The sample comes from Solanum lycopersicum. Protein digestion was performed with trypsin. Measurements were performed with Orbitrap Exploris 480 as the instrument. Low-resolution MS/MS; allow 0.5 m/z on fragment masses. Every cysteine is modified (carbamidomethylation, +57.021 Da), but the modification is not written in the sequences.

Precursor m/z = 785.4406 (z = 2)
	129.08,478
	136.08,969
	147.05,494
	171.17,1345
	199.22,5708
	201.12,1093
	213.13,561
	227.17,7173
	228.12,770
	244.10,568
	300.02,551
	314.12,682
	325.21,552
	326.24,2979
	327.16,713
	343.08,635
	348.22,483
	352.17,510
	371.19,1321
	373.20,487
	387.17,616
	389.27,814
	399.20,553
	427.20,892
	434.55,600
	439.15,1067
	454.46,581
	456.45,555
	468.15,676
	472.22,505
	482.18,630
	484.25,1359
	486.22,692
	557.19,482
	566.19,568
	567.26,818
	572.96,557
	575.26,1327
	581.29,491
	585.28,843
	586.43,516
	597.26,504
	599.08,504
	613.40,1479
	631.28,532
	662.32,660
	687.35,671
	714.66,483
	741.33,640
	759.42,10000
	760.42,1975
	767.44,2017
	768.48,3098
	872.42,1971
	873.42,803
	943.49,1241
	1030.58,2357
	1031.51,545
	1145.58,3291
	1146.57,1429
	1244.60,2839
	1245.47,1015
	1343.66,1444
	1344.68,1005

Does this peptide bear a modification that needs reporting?
No modifications to list.

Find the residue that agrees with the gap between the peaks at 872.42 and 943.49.
It works out to 71.07, which fits alanine (A) (residue mass 71.04).

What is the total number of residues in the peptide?
15 amino acid residues.

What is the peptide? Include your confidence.
IIVVDSALPSGELEK
Confidence: almost certain, 99%

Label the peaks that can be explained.
759.42 y7, 227.17 b2, 199.22 a2, 1145.58 y11, 326.24 b3, 1244.60 y12, 1030.58 y10, 760.42 y7 iso1, 872.42 y8, 1343.66 y13, 1146.57 y11 iso1, 575.26 y5, 371.19 y3-H2O or y7-H2O++, 943.49 y9, 1245.47 y12 iso1, 1344.68 y13 iso1, 389.27 y3, 873.42 y8 iso1, 662.32 y6, 741.33 y7-H2O, 1031.51 y10 iso1, 472.22 y9++, 147.05 y1, 557.19 y5-H2O, 129.08 y1-H2O

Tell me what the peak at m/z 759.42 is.
The ion y7 gives the peak at m/z 759.42; it corresponds to the last 7 residues (PSGELEK), charge 1+.

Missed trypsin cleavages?
Zero.

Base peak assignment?
m/z 759.42 = y7; the last 7 residues (PSGELEK), charge 1+.

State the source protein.
Phospholipase D alpha 1 (PLDa1, Q9SDZ6), residues 335 to 349.